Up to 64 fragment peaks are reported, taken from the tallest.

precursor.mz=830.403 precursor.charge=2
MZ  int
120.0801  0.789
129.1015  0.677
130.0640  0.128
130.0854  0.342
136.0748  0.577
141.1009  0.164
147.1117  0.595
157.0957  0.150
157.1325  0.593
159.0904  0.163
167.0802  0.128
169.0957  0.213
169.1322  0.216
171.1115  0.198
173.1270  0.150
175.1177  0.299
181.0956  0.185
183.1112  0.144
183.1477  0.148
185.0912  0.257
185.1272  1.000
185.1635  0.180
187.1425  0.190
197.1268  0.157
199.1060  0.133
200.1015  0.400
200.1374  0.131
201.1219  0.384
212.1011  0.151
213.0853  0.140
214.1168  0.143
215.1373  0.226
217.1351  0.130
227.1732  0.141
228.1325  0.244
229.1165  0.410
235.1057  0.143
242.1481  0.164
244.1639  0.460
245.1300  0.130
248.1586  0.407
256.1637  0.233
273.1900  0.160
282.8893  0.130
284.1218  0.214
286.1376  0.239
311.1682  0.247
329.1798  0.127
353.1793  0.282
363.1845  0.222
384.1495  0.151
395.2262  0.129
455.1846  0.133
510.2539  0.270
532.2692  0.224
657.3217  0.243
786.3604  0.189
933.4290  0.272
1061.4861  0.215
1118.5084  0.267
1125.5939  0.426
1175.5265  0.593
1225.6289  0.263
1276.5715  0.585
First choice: ALAQTGGGAFEFFDTK (99%)
Mods: none; Molecular formula: C76H110N18O24; Explained intensity: 43%; Cleavages seen: 13 of 15
Peak annotations: imm F 120.0801 | y1-H2O 129.1015 | y1-NH3 130.0854 | y1 147.1117 | a2 157.1325 | b2 185.1272 | y2 248.1586 | b3 256.1637 | y3 363.1845 | y4 510.2539 | y5 657.3217 | y6 786.3604 | y7 933.4290 | y9 1061.4861 | y10 1118.5084 | y11 1175.5265 | y12 1276.5715

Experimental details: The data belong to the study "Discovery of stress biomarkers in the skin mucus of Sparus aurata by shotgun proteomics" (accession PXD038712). Organism(s): Sparus aurata. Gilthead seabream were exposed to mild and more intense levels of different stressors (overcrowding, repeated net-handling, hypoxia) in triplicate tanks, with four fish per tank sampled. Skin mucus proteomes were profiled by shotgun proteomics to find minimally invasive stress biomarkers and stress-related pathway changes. Sample conditions: material: skin mucus; treatment: hypoxia. Proteolysis: trypsin. MS/MS acquired on Q Exactive.